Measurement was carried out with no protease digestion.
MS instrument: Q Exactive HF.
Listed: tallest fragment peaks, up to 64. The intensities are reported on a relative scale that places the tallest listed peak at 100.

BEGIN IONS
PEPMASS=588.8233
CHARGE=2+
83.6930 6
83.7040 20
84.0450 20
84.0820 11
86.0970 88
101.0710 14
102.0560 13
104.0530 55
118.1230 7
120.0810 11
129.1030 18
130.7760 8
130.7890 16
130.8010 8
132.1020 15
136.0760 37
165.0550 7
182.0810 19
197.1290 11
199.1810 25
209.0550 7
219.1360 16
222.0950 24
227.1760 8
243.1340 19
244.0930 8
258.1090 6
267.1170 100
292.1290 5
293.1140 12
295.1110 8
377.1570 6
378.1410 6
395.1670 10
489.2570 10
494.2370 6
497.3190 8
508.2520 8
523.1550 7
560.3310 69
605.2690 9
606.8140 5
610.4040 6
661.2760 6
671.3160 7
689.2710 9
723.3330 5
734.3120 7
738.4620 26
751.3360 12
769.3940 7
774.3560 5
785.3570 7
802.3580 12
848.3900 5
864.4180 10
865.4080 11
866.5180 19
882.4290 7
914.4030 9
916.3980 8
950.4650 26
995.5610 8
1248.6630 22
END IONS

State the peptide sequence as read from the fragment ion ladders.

For precursor m/z 588.8233 and charge 2+: neutral mass 1175.632 Da.

Series: b; read from: N-terminus; start: a proton (1.007):
b2 227.1760: +226.1687 = possibly L/I + L/I
b4 497.3190: +270.1430 = a gap that may be N + R (this step gives no order)
b5 610.4040: +113.0850 = L/I
b6 738.4620: +128.0580 = Q
b7 866.5180: +128.0560 = Q
b8 995.5610: +129.0430 = E
Last b ion to MH+ minus water: 163.07 = Y

Partial sequence: <gap 226.1687><gap 270.1430>LQQEY. Read L as L or I.

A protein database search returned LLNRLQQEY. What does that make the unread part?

Gap 226.1687 -> LL (226.168)
Gap 270.1430 -> NR (270.144)
Whole peptide: calculated 1175.630 Da, measured 1175.632.

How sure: 99%
Peak annotations: 182.0810 [y1+], 950.4650 [y7+], 227.1760 [b2+], 497.3190 [b4+], 610.4040 [b5+], 738.4620 [b6+], 866.5180 [b7+], 995.5610 [b8+], 293.1140 [y2-H2O+], 199.1810 [a2+], 84.0450 [Imm-E-H2O], 86.0970 [Imm-L/I], 101.0710 [Imm-Q], 102.0560 [Imm-E], 136.0760 [Imm-Y]